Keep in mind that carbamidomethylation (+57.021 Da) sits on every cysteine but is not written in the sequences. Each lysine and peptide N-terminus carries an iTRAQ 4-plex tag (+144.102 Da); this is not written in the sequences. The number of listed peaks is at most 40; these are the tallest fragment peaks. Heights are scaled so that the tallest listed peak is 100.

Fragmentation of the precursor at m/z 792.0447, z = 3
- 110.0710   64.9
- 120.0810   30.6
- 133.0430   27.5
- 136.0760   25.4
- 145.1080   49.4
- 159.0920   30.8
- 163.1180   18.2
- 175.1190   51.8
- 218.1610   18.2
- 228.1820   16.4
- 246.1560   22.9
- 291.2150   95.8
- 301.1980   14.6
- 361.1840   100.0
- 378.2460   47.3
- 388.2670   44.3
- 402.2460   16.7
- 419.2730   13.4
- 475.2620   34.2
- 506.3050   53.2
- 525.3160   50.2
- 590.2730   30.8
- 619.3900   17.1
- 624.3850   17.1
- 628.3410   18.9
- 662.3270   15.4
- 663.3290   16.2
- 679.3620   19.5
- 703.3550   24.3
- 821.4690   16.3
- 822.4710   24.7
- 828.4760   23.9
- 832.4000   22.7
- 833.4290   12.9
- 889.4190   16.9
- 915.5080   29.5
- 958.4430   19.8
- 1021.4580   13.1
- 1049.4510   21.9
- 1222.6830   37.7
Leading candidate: PSTCIEGCLCHSGFVFSK - 99%
Formula: C97[13C]6H160N26[15N]2O30S3; Calculated monoisotopic mass: 2373.1159 Da; Error: -1.5 ppm; Matched intensity: 49%; Backbone bonds with an ion: 11 of 17; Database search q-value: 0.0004; Measured neutral mass: 2373.112 Da; Stretches of unproven order: P1-C4, L9-H11, G13-F14
Fragment annotation: 110.0710 (immonium H), 120.0810 (immonium F), 133.0430 (immonium C(cam)), 145.1080 (cleaved tag), 291.2150 (y1), 301.1980 (a2), 378.2460 (y2), 402.2460 (a3), 525.3160 (y3), 590.2730 (b4), 624.3850 (y4), 703.3550 (b5), 828.4760 (y6), 832.4000 (b6), 889.4190 (b7), 915.5080 (y7), 1021.4580 (a8), 1049.4510 (b8)

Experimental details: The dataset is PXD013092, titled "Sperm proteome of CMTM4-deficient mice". The analysed material came from Mus musculus. The sample: material: sperm; itraq mix: Cmtm4 knockout and wild type. The proteins had been digested by trypsin. Spectra were acquired on Q Exactive.